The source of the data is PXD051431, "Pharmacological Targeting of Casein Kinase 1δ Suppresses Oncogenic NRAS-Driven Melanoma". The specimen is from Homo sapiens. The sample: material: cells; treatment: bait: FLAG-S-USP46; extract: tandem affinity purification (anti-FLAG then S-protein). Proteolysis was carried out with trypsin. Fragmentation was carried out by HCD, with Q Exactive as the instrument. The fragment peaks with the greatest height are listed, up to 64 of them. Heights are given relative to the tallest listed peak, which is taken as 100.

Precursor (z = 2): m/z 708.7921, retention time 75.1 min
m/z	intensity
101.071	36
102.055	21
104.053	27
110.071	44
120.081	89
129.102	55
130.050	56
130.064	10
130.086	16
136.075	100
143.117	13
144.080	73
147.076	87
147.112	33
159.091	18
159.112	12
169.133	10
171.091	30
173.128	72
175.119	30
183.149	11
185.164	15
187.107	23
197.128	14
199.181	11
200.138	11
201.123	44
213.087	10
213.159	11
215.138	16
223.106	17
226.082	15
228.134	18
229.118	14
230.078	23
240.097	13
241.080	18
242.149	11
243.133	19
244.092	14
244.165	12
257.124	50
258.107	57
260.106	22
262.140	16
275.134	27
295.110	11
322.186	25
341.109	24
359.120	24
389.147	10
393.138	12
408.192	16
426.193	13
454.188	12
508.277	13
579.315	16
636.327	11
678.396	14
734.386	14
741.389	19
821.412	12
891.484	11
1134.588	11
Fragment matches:
101.071  immonium Q
102.055  a1
104.053  immonium M
120.081  immonium F
130.050  y1-NH3
136.075  immonium Y
147.076  y1
226.082  b2-H2O
244.092  b2
257.124  y2-H2O
258.107  y2-NH3
275.134  y2
341.109  b3-H2O
359.120  b3
389.147  y3-NH3
393.138  int. DNY
454.188  b4-H2O
ID: ENDLFDNYMQQ (tentative, 60%); alternatively something unlisted (tentative, 40%)